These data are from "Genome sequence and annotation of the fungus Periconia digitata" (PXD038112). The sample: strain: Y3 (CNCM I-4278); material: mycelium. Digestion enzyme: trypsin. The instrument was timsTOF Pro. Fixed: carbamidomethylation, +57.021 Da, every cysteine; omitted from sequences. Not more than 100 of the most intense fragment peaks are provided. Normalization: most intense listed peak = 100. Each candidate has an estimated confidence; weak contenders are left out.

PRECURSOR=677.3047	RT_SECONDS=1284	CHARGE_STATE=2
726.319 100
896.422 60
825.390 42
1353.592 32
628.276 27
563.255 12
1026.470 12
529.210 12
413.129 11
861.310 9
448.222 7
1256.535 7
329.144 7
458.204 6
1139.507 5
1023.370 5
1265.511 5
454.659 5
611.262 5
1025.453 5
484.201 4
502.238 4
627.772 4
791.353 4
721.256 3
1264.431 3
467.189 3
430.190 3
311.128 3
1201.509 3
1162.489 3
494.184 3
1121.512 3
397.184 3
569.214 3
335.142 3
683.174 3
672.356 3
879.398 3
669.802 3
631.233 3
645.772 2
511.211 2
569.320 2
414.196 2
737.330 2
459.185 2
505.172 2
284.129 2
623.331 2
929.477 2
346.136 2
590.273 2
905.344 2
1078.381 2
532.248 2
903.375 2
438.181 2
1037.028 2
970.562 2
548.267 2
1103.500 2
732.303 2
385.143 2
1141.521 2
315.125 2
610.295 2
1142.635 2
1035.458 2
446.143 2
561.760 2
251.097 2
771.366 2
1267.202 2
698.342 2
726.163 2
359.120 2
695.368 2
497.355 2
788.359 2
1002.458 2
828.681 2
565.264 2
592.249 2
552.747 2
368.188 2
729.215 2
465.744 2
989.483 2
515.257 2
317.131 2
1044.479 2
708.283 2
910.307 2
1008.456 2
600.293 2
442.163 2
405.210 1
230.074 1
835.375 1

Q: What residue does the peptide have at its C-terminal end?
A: Arginine (R).

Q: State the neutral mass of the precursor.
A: Computed: 1352.595 Da. Method: (m/z − 1.00728) × 2.

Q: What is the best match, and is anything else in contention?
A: VDNEAVYDICR
How sure: confident, 99%

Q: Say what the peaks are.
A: 230.074 internal DN, 311.128 b3-H2O, 315.125 internal NEA, 329.144 b3, 335.142 y2, 359.120 internal DNE, 414.196 internal NEAV, 511.211 b5-H2O, 563.255 y4, 611.262 b6-NH3, 627.772 y10^2+, 726.319 y5, 791.353 b7, 825.390 y6, 879.398 y7-NH3, 896.422 y7, 1025.453 y8, 1121.512 y9-H2O, 1139.507 y9, 1353.592 parent

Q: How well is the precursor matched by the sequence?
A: We calculate m/z 677.3088, so the error is -6.1 ppm.

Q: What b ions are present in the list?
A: b3 and b7.